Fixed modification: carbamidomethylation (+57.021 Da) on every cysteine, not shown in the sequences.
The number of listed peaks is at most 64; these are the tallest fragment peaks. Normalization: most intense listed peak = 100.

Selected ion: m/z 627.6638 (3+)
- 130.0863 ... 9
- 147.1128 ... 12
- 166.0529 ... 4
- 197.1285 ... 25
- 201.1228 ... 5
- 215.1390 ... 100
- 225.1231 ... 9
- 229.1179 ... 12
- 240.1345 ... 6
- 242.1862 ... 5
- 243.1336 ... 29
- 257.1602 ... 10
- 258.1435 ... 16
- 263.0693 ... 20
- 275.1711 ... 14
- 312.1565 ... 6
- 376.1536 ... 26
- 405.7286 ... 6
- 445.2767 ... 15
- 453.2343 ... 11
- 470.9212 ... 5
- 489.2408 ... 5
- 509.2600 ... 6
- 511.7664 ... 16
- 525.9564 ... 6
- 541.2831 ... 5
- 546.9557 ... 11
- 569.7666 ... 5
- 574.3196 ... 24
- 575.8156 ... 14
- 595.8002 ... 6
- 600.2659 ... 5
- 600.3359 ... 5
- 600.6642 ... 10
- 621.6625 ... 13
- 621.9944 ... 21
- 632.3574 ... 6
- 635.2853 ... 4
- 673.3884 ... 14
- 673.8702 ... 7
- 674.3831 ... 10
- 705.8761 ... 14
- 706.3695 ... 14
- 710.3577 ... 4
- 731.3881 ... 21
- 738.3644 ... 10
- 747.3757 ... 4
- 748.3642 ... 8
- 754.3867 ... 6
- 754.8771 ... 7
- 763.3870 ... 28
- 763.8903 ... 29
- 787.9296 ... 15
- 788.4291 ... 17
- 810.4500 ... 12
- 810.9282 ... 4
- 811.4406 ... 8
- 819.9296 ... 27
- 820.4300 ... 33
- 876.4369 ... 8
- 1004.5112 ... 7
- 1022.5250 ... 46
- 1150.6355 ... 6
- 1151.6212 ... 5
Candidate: EIIDM(ox)IKPDHVEGIQK
ID confidence: 99%
PTMs: oxidation on M5
Calculated monoisotopic mass: 1879.9713 Da
Precursor mass error: -0.9 ppm
Explained intensity: 83%
From protein: Kinectin (Ktn1, Q61595)
Neutral mass: 1879.970 Da
Residues the ladder does not order: E1-I2, P8-D9
Annotated peaks: {"a2": 215.14, "y9": 1022.53, "y14²⁺+i": 820.43, "y13²⁺+i": 763.89, "b2": 243.13, "y13²⁺": 763.39, "y14²⁺": 819.93, "int. IDM(ox)": 376.15, "y5": 574.32, "y13-CH4SO²⁺": 731.39, "precursor-NH3³⁺": 621.99, "int. DM(ox)": 263.07, "y14-CH4SO²⁺+i": 788.43, "y9²⁺": 511.77, "y2-NH3": 258.14, "y4": 445.28, "y14-CH4SO²⁺": 787.93, "y10²⁺": 575.82, "y12²⁺": 705.88, "y2": 275.17, "y6": 673.39, "precursor-H2O³⁺": 621.66, "int. ID": 229.12, "y7": 810.45, "y1": 147.11, "b4-H2O": 453.23, "y14³⁺": 546.96, "b13-H2O²⁺": 738.36, "y2-H2O": 257.16, "y1-NH3": 130.09, "b2-H2O": 225.12, "y13-NH3²⁺": 754.88, "y12-CH4SO²⁺": 673.87, "y9-H2O": 1004.51, "y7²⁺": 405.73, "y13³⁺": 509.26, "y11²⁺": 632.36, "y13-H2O²⁺": 754.39, "b10-H2O²⁺": 595.80, "int. IK": 242.19, "b5-H2O": 600.27, "int. IIDM(ox)": 489.24, "int. ID-CO": 201.12, "b13²⁺": 747.38, "y14-H2O²⁺": 810.93}

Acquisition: This one is from Mus musculus. Proximity labelling study identifying proteins near mitofusin 2: biotinylated proteins from mouse B16F10 melanoma cells stably expressing TurboID-MFN2 were enriched on streptavidin beads and analysed by proteomics. Sample conditions: strain: B16F10; material: cells; genotype: stable expression of TurboID-MFN2; extract: streptavidin pull-down of biotinylated proteins. The proteins were cleaved with trypsin. For these measurements the instrument was Q Exactive and fragmentation was done by HCD.